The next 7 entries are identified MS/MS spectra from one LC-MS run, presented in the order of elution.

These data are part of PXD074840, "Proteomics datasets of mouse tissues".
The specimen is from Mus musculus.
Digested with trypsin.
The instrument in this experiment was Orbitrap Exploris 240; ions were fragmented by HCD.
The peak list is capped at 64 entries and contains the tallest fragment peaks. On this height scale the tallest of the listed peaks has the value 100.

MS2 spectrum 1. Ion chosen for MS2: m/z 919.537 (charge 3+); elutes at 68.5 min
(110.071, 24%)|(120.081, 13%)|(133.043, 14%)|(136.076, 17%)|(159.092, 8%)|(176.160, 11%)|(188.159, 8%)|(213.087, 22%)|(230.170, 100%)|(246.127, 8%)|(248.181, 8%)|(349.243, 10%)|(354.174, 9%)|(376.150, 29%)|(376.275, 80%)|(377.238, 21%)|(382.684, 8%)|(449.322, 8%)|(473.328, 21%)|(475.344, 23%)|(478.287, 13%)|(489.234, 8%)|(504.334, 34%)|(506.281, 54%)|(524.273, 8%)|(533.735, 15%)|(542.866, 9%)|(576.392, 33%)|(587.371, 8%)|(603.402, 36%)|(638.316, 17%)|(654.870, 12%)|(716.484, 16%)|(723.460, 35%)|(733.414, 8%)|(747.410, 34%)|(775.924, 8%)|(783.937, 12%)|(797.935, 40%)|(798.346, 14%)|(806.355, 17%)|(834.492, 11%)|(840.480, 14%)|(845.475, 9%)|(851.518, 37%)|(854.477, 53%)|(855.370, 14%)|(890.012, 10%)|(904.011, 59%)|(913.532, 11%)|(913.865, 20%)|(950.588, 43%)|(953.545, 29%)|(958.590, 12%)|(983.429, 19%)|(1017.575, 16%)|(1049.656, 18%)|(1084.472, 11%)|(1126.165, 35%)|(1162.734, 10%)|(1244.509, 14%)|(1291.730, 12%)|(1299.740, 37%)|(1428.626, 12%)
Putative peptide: (tmt)-FEPFSNK(tmt)GQTLVVQFTVK(tmt) (99%)
PTMs: a TMT 6/10/11-plex tag on the N-terminus, a TMT 6/10/11-plex tag on K7 and a TMT 6/10/11-plex tag on K18; Order not fixed by the main ion series: P3-K7, G8-Q9
Labelled peaks: 376.275 (y1), 475.344 (y2), 576.392 (y3), 723.460 (y4), 851.518 (y5), 950.588 (y6), 1049.656 (y7), 1162.734 (y8), 1126.165 (y16++), 377.238 (b1), 506.281 (b2), 654.870 (b7++), 747.410 (b9++), 797.935 (b10++), 854.477 (b11++), 904.011 (b12++), 953.545 (b13++), 1017.575 (b14++), 834.492 (y5-NH3), 845.475 (b11-H2O++), 349.243 (a1), 478.287 (a2), 913.532 (precursor-H2O+++), 913.865 (precursor-NH3+++), 120.081 (immonium F), 230.170 (intact tag)

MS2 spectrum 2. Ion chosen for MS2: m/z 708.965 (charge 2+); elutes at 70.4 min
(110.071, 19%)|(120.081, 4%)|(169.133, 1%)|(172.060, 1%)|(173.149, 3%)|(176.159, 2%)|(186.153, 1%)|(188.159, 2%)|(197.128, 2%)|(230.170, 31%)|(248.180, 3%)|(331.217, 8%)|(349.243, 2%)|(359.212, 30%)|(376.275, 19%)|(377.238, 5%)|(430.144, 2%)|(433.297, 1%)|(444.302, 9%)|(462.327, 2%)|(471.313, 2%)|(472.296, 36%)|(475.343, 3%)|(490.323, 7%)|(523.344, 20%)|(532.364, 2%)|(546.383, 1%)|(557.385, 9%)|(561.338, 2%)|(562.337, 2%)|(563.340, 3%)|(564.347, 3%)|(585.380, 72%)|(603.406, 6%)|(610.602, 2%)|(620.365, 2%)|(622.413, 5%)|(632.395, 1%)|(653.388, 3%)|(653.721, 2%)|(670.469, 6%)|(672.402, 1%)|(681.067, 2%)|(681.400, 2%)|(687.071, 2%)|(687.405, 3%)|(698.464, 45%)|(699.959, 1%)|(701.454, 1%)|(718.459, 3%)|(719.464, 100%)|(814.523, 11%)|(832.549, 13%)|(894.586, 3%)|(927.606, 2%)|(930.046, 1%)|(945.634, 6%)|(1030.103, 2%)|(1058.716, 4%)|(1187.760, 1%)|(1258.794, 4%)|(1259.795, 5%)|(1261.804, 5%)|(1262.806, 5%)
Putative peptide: (tmt)-EILIPVFK(tmt) (99%)
PTMs: a TMT 6/10/11-plex tag on the N-terminus and a TMT 6/10/11-plex tag on K8; Order not fixed by the main ion series: none
Labelled peaks: 376.275 (y1), 523.344 (y2), 622.413 (y3), 719.464 (y4), 832.549 (y5), 945.634 (y6), 1058.716 (y7), 359.212 (b1), 472.296 (b2), 585.380 (b3), 698.464 (b4), 894.586 (b6), 701.454 (y4-H2O), 331.217 (a1), 444.302 (a2), 557.385 (a3), 670.469 (a4), 699.959 (precursor-H2O++), 169.133 (internal PV-CO), 197.128 (internal PV), 120.081 (immonium F), 230.170 (intact tag)

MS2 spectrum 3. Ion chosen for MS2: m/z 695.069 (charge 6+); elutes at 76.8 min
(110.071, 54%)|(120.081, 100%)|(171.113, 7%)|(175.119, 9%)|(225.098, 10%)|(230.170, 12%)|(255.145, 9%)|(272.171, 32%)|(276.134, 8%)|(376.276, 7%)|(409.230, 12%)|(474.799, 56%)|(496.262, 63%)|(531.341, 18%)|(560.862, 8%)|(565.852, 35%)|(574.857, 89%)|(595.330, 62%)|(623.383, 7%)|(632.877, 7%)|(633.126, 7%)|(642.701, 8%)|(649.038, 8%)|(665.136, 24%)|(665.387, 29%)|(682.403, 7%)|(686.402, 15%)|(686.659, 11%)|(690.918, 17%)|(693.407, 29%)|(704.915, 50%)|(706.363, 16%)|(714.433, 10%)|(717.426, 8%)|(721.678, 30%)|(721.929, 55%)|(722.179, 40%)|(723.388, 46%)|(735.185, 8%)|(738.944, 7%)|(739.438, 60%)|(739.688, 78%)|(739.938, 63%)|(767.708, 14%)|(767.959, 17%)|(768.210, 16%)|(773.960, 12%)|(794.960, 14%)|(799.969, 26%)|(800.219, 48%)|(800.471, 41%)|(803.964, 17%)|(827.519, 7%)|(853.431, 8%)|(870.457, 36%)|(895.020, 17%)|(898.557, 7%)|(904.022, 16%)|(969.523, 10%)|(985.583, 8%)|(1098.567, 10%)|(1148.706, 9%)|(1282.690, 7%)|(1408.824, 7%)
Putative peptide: (tmt)-FK(tmt)VDLSPYPTISHINK(tmt)ELLALEVFQVSHPR (99%)
PTMs: a TMT 6/10/11-plex tag on the N-terminus, a TMT 6/10/11-plex tag on K2 and a TMT 6/10/11-plex tag on K16; Order not fixed by the main ion series: F1-D4, P9-T10, I11-S12, H13-I14, N15-L19
Labelled peaks: 175.119 (y1), 272.171 (y2), 409.230 (y3), 496.262 (y4), 595.330 (y5), 723.388 (y6), 870.457 (y7), 969.523 (y8), 1098.567 (y9), 1282.690 (y11), 474.799 (b4++), 531.341 (b5++), 1148.706 (b6), 574.857 (b6++), 623.383 (b7++), 1408.824 (b8), 704.915 (b8++), 803.964 (b10++), 904.022 (b12++), 686.402 (b14+++), 985.583 (b20+++), 255.145 (y2-NH3), 706.363 (y6-NH3), 853.431 (y7-NH3), 565.852 (b6-H2O++), 794.960 (b10-H2O++), 895.020 (b12-H2O++), 225.098 (internal SH), 276.134 (internal FQ), 714.433 (internal INK(tmt)E), 110.071 (immonium H), 120.081 (immonium F), 230.170 (intact tag)

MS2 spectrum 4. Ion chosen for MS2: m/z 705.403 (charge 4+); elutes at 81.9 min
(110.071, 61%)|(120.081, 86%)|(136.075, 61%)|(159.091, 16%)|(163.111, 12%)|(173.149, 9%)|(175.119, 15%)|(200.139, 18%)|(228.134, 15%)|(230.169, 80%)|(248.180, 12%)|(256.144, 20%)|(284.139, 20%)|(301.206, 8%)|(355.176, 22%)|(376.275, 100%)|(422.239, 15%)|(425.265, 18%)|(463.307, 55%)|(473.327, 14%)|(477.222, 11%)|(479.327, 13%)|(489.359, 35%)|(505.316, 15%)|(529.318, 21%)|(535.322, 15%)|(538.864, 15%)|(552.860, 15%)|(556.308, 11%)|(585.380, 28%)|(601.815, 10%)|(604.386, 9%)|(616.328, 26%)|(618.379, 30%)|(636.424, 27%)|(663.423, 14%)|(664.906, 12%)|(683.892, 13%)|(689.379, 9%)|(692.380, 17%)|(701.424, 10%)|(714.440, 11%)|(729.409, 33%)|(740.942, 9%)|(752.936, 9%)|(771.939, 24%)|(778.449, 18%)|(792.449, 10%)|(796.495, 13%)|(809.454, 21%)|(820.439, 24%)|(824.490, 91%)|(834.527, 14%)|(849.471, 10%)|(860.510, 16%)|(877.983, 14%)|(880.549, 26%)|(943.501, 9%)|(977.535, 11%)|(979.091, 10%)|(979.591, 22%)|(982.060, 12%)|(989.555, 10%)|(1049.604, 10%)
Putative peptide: (tmt)-AWELYGSANAVVLLIAQEK(tmt)ER (90%)
PTMs: a TMT 6/10/11-plex tag on the N-terminus and a TMT 6/10/11-plex tag on K19; Order not fixed by the main ion series: W2-E3, Y5-V11, A16-E20
Labelled peaks: 175.119 (y1), 989.555 (y6), 664.906 (y9++), 714.440 (y10++), 301.206 (b1), 616.328 (b3), 729.409 (b4), 136.075 (immonium Y), 159.091 (immonium W), 230.169 (intact tag)
Likely interfering peptide: (tmt)-DIAYQLMHNIK(tmt)DIDVIMGGGR, 4+, precursor 705.13. Ions: 477.222 (y5), 529.318 (b3), 689.379 (y7), 692.380 (b4), 820.439 (b5)

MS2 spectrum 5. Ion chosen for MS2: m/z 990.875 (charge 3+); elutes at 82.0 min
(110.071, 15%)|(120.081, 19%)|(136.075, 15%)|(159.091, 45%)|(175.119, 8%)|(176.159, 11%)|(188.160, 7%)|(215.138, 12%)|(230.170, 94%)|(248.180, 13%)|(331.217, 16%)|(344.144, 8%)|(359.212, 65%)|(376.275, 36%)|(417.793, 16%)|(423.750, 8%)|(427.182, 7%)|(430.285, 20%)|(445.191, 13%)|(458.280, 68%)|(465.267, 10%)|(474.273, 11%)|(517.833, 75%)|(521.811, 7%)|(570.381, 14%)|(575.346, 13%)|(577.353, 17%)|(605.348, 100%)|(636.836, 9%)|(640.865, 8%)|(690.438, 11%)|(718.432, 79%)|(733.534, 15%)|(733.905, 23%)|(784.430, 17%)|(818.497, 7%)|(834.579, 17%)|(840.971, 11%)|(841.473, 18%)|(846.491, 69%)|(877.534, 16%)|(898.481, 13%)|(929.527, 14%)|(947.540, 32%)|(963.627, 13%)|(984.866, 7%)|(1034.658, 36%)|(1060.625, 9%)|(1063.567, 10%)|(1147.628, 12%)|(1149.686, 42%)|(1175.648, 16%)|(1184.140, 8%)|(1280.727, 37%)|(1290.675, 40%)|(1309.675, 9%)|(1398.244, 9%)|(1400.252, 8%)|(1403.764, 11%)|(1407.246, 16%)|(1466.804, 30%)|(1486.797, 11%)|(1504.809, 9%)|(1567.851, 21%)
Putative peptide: (tmt)-EVFIQTLDDLTWMDAETK(tmt)K(tmt) (99%)
PTMs: a TMT 6/10/11-plex tag on the N-terminus, a TMT 6/10/11-plex tag on K18 and a TMT 6/10/11-plex tag on K19; Order not fixed by the main ion series: none
Labelled peaks: 376.275 (y1), 733.534 (y2), 834.579 (y3), 417.793 (y3++), 963.627 (y4), 1034.658 (y5), 517.833 (y5++), 1149.686 (y6), 575.346 (y6++), 1280.727 (y7), 640.865 (y7++), 1466.804 (y8), 733.905 (y8++), 1567.851 (y9), 784.430 (y9++), 840.971 (y10++), 898.481 (y11++), 359.212 (b1), 458.280 (b2), 605.348 (b3), 718.432 (b4), 846.491 (b5), 947.540 (b6), 1060.625 (b7), 1175.648 (b8), 1290.675 (b9), 1403.764 (b10), 1504.809 (b11), 929.527 (b6-H2O), 1486.797 (b11-H2O), 331.217 (a1), 430.285 (a2), 577.353 (a3), 690.438 (a4), 818.497 (a5), 984.866 (precursor-H2O+++), 215.138 (internal TL), 344.144 (internal LDD), 445.191 (internal TLDD), 120.081 (immonium F), 159.091 (immonium W), 230.170 (intact tag), 841.473 (y10++ iso1)

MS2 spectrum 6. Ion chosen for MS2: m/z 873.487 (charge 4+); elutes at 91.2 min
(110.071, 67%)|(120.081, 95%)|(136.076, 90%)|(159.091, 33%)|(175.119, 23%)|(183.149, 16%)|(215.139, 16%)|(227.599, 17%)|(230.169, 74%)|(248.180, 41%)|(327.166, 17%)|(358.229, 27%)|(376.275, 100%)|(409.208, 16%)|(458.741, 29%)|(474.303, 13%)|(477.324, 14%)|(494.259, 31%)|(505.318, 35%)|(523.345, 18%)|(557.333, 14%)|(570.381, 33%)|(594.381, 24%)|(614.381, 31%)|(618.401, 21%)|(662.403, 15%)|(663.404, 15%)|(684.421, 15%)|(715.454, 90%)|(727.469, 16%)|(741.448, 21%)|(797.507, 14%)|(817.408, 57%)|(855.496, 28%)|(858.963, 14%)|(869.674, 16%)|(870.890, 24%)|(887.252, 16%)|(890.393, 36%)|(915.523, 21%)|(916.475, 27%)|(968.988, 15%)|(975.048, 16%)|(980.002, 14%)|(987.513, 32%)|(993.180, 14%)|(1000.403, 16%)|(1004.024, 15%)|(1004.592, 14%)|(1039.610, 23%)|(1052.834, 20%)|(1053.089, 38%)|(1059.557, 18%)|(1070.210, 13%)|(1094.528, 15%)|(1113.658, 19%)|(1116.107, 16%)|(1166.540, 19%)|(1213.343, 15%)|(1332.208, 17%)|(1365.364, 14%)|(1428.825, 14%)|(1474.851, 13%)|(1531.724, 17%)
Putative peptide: (tmt)-GDVGMAGVAIDTVEDTK(tmt)ILFDGIPLEK(tmt) (90%)
PTMs: a TMT 6/10/11-plex tag on the N-terminus, a TMT 6/10/11-plex tag on K17 and a TMT 6/10/11-plex tag on K27; Order not fixed by the main ion series: G1-G7, I10-K17, L19-G22
Labelled peaks: 376.275 (y1), 505.318 (y2), 618.401 (y3), 715.454 (y4), 358.229 (y4++), 817.408 (b7), 916.475 (b8), 987.513 (b9), 1059.557 (b17++), 1116.107 (b18++), 1332.208 (b22++), 120.081 (immonium F), 230.169 (intact tag)

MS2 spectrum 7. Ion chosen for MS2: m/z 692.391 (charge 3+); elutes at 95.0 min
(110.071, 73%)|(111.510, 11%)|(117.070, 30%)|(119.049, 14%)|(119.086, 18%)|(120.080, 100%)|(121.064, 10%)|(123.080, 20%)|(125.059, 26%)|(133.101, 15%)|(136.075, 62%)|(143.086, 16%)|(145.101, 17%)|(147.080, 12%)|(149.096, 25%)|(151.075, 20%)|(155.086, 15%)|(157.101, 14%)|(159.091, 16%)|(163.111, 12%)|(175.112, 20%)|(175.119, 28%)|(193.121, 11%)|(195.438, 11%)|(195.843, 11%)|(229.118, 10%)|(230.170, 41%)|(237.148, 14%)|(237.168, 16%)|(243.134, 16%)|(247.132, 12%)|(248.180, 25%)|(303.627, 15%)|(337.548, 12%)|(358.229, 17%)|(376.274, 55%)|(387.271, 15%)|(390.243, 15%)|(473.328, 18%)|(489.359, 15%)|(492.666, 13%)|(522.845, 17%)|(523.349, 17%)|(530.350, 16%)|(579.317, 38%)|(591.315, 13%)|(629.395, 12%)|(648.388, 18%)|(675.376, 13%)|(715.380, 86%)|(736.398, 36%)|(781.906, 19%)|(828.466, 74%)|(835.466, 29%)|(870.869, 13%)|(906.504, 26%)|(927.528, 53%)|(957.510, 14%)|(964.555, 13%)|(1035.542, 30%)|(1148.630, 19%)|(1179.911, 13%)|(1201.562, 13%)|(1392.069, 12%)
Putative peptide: (tmt)-QLEDLVIEAVYADVLR (99%)
PTMs: a TMT 6/10/11-plex tag on the N-terminus; Order not fixed by the main ion series: L2-D4, Y11-D13, V14-L15
Labelled peaks: 175.119 (y1), 387.271 (y3), 736.398 (y6), 835.466 (y7), 906.504 (y8), 1035.542 (y9), 1148.630 (y10), 358.229 (b1), 715.380 (b4), 828.466 (b5), 927.528 (b6), 136.075 (immonium Y), 230.170 (intact tag)